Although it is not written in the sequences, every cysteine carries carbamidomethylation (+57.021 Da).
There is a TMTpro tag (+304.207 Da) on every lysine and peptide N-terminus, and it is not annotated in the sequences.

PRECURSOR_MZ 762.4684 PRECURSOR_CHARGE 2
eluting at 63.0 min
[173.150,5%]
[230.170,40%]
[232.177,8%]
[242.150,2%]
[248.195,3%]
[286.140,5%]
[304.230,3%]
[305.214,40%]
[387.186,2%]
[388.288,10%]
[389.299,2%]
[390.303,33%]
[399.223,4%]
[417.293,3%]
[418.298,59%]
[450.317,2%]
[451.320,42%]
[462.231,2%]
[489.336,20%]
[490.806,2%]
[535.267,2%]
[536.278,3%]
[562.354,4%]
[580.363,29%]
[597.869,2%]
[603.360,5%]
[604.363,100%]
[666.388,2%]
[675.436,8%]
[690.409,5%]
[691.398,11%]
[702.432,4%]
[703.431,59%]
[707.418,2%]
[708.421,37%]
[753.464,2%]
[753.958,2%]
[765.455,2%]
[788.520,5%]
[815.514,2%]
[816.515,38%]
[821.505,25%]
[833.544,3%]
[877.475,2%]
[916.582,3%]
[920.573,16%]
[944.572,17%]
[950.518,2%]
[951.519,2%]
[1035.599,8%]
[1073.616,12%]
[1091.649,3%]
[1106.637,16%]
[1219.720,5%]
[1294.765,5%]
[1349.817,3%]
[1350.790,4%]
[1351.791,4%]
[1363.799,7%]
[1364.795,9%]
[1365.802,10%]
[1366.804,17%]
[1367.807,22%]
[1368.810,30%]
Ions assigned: [(242.150, "int(IQ)"), (286.140, "int(ADV)"), (305.214, "cleaved tag"), (390.303, "a1"), (399.223, "int(ADVI)"), (418.298, "b1"), (451.320, "y1"), (489.336, "b2"), (562.354, "y2-H2O"), (580.363, "y2"), (604.363, "b3"), (675.436, "a4"), (690.409, "y3-H2O"), (691.398, "y3-NH3"), (703.431, "b4"), (708.421, "y3"), (753.464, "precursor-H2O^2"), (753.958, "precursor-NH3^2"), (788.520, "a5"), (816.515, "b5"), (821.505, "y4"), (916.582, "a6"), (920.573, "y5"), (944.572, "b6"), (1035.599, "y6"), (1073.616, "b7"), (1106.637, "y7")]
Candidates, best first:
1. IADVIQEK (prob. 99%)
Formula: C56[13C]14H120N12[15N]4O20; Theoretical neutral mass: 1522.9216 Da; Share of listed intensity explained: 72%; Bonds covered: 7 of 7; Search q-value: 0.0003

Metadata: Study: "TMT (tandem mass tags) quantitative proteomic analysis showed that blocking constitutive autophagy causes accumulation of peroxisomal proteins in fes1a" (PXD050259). Derived from Arabidopsis thaliana. Nine-day-old seedlings were lysed in SDT buffer, digested with trypsin by FASP, and 100 µg peptides per sample were TMT-labelled. The pooled peptides were fractionated and analysed by LC-MS/MS on a Q Exactive HF. Recorded for this sample: material: seedlings; medium: MS solid medium. The peptides result from digestion with trypsin. The peptide ions were fragmented by HCD; the mass spectrometer was Q Exactive HF.